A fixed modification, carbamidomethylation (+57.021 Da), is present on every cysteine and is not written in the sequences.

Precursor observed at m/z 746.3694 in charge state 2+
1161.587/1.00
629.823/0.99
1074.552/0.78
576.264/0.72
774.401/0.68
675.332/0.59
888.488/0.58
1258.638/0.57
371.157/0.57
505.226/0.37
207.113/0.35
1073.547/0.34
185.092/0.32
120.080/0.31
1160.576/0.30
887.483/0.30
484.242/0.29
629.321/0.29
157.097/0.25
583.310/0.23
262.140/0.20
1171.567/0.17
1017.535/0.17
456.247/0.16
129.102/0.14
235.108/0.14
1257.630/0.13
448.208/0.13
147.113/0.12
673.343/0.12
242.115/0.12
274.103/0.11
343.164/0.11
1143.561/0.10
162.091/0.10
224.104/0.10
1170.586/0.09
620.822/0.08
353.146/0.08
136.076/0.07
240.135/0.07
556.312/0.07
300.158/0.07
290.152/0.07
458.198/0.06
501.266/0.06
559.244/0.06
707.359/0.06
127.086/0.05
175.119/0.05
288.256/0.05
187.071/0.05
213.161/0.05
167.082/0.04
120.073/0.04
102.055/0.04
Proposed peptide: FSPSGEIVVAGGEDK
Posterior probability: 99%
Modifications: none | Molecular formula: C65H102N16O24 | Calculated monoisotopic mass: 1490.7253 Da | Neutral mass: 1490.724 Da
Peaks accounted for: y6 = 576.264; y8 = 774.401; y7 = 675.332; PSGE internal = 371.157; y5 = 505.226; a2 = 207.113; y11 = 1073.547; imm(F) = 120.080; y12 = 1160.576; y9 = 887.483; PSGEI internal = 484.242; y13(2+) = 629.321; PSGEIV internal = 583.310; y2 = 262.140; y1-18 = 129.102; b2 = 235.108; y13 = 1257.630; y4 = 448.208; y1 = 147.113; PSG internal = 242.115; SGE internal = 274.103; y12-17 = 1143.561; PSG-18 internal = 224.104; GEI internal = 300.158; imm(E) = 102.055

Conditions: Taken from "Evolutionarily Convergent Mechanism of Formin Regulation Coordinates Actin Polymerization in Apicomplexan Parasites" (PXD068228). Organism(s): Toxoplasma gondii ME49. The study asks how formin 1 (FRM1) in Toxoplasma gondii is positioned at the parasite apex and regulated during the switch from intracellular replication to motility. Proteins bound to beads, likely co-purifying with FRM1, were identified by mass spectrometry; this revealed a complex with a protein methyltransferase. Sample details: strain: ME49; extract: in-gel tryptic digest. Proteolysis was carried out with trypsin. Spectra from Orbitrap Eclipse.